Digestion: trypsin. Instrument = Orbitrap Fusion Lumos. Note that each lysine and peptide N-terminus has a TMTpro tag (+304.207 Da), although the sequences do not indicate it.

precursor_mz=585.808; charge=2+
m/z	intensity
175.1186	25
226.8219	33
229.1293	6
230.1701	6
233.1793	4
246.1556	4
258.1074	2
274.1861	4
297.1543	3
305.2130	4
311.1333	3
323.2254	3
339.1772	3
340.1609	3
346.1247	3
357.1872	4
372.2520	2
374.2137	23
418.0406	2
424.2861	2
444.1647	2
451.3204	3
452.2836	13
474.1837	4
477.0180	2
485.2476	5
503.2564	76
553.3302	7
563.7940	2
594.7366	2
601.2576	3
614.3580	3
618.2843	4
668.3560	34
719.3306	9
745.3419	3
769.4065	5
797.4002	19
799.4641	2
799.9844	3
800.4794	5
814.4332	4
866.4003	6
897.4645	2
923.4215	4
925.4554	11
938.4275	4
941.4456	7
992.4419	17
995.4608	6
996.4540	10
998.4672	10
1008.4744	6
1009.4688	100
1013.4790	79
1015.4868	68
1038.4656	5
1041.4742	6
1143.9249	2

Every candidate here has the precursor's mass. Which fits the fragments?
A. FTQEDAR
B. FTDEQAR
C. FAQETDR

Answer: B

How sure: near certain
Identified fragments: {"y4+": 503.2564, "b3+": 668.3560, "y1+": 175.1186, "y3+": 374.2137, "b4+": 797.4002, "b1+": 452.2836, "b5+": 925.4554, "y6+": 719.3306, "b2+": 553.3302, "y2-NH3+": 229.1293, "a4+": 769.4065, "y4-H2O+": 485.2476, "y5+": 618.2843, "whole tag": 305.2130, "y3-NH3+": 357.1872, "y2+": 246.1556, "internal TDEQ": 474.1837, "internal TDE": 346.1247, "y5-NH3+": 601.2576, "a1+": 424.2861, "a5+": 897.4645}